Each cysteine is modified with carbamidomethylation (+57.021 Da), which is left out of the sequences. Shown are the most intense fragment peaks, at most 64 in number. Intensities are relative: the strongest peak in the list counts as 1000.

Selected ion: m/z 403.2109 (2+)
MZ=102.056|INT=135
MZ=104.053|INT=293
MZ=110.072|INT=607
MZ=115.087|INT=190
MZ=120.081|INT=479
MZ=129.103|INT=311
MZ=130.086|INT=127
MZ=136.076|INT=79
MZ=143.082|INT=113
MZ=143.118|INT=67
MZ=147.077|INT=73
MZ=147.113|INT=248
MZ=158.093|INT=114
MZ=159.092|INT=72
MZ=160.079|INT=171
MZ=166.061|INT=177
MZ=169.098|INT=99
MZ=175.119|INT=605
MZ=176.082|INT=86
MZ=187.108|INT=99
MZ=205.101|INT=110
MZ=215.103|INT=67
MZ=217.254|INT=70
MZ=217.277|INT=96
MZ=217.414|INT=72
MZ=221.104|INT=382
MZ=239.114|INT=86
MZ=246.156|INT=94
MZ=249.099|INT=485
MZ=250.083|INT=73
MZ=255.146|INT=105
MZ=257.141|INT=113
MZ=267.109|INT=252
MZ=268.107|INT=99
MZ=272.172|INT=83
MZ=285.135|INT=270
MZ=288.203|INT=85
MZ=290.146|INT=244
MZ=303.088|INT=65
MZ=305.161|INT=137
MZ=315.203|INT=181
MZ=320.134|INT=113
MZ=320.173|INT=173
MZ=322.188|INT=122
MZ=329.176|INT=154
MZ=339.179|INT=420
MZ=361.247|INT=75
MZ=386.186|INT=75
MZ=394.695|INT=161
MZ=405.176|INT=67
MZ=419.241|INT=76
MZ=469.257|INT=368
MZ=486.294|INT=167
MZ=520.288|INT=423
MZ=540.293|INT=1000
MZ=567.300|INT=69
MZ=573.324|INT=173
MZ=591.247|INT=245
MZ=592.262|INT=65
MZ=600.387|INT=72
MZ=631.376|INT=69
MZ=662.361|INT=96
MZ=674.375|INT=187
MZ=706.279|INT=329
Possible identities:
1. MTSPLEK: 0.99
Explained intensity: 20% | Backbone bonds with an ion: 4 of 6 | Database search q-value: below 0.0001 | Protein match: NAD-dependent malic enzyme, mitochondrial (ME2, P23368) | Taxon: Homo sapiens | Precursor neutral mass: 804.407 Da | Order taken from the database: P4-E6
Fragment assignments: y4-NH3 (469.257), y1-H2O (129.103), M immonium (104.053), y1 (147.113), y6 (674.375), y5 (573.324), y4 (486.294), p-NH3(2+) (394.695), y6-NH3(2+) (329.176), E immonium (102.056), y1-NH3 (130.086), a2 (205.101)

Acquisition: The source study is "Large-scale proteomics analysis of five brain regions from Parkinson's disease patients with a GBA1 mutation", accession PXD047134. The sample analysed here came from Homo sapiens. Experimental condition: material: brain tissue; clinical group: idiopathic Parkinson's disease. Proteolysis: trypsin. Run on Q Exactive HF, fragmented with HCD.